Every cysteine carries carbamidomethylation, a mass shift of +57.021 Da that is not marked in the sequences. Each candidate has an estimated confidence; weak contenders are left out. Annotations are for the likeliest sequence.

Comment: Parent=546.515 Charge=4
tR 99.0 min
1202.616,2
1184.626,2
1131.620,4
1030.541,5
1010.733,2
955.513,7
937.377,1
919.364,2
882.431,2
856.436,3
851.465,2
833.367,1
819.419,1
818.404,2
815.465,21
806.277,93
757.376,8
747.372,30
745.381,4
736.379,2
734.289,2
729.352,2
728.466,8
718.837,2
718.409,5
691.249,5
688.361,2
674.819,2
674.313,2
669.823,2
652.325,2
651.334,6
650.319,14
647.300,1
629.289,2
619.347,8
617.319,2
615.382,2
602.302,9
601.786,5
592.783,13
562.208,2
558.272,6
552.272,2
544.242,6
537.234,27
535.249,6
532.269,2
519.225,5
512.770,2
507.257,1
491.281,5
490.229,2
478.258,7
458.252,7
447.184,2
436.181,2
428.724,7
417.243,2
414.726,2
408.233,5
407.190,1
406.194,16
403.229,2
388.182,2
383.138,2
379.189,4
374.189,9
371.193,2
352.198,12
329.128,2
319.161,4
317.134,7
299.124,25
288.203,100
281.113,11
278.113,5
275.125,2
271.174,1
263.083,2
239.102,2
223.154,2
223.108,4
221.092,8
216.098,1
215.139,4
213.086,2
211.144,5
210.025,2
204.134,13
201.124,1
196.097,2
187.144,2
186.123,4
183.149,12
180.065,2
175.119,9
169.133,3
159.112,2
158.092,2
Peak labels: y2 204.134, y3 319.161, y4 406.194, y5 537.234, y6 650.319, y7 747.372, y7^2+ 374.189, y8 818.404, b2 215.139, b3 352.198, b7 757.376, b7^2+ 379.189, b8 856.436, b8^2+ 428.724, b9 955.513, b9^2+ 478.258, b10^2+ 558.272, b11^2+ 601.786, b13^2+ 718.837, y2-H2O 186.123, y4-H2O 388.182, y5-H2O 519.225, y7-H2O 729.352, b6-H2O 602.302, b11-H2O^2+ 592.783, b12-H2O^2+ 674.313, a2 187.144, internal-PLMSD 544.242, b12-H2O^2+ isotope 674.819
Putative IDs:
1. TLHPNGHVVCSYAPLMSDGK - near certain, 99%
Share of listed intensity explained: 33%; Precursor neutral mass: 2182.031 Da; Stretches of unproven order: T1-L2, P4-H7, G19-K20

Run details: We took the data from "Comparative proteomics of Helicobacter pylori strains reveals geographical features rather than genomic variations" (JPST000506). The sample: organism: Helicobacter pylori. Cleavage enzyme: trypsin.